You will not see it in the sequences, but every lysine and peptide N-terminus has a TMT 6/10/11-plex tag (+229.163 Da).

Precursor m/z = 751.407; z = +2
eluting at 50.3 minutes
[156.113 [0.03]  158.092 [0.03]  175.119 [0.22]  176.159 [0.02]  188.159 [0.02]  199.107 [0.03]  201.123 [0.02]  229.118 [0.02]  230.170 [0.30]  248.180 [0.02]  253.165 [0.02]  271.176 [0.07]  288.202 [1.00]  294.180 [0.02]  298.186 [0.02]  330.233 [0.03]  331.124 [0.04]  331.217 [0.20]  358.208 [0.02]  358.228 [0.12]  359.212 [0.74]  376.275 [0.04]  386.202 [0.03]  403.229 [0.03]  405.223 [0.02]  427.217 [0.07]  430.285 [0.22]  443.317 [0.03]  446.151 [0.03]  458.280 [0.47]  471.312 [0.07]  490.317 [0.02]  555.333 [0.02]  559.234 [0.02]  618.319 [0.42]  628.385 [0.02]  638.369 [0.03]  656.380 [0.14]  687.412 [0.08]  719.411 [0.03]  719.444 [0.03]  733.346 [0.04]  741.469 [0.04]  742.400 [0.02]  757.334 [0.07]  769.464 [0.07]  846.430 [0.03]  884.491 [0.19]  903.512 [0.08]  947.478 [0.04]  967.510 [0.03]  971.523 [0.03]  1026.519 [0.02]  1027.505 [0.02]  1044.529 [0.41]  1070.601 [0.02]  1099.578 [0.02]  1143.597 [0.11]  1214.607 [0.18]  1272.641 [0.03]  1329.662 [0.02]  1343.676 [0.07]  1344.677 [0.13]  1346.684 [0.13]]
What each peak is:
y2: 288.202
b1: 359.212
b2: 458.280
y5: 618.319
y9: 1044.529
tag ion: 230.170
y1: 175.119
a2: 430.285
a1: 331.217
b6: 884.491
b9: 1214.607
b4: 656.380
y10: 1143.597
b5: 769.464
internal PTID: 427.217
y2-NH3: 271.176
internal DSQ: 331.124
y6: 733.346
a5: 741.469
y8: 947.478
b4-H2O: 638.369
b7: 971.523
y1-NH3: 158.092
y7: 846.430
y3-NH3: 386.202
internal DSQD: 446.151
internal PT: 199.107
y3: 403.229
b3: 555.333
y9-H2O: 1026.519
y9-NH3: 1027.505
internal ID-CO: 201.123
internal ID: 229.118
precursor-H2O 2+: 742.400
a4: 628.385
b8: 1099.578
Candidate: EVPTIDSQDIR
Match probability: 99%
Other candidates: none found
PTMs: only the fixed ones | Chemical formula: C61[13C]4H109N16[15N]O23 | Cleavages seen: 10 of 10 | Taxon: Drosophila melanogaster | Precursor neutral mass: 1500.799 Da | Order taken from the database: none

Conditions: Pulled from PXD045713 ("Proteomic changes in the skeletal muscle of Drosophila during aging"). The sample originates from Drosophila melanogaster. Experimental condition: run type: fraction series; strain: w1118; material: thorax (skeletal muscle), male; mixed conditions: age 1 week and 8 weeks; fraction: 2. Enzymatic digestion was performed using trypsin. Data were collected with HCD fragmentation on Orbitrap Fusion.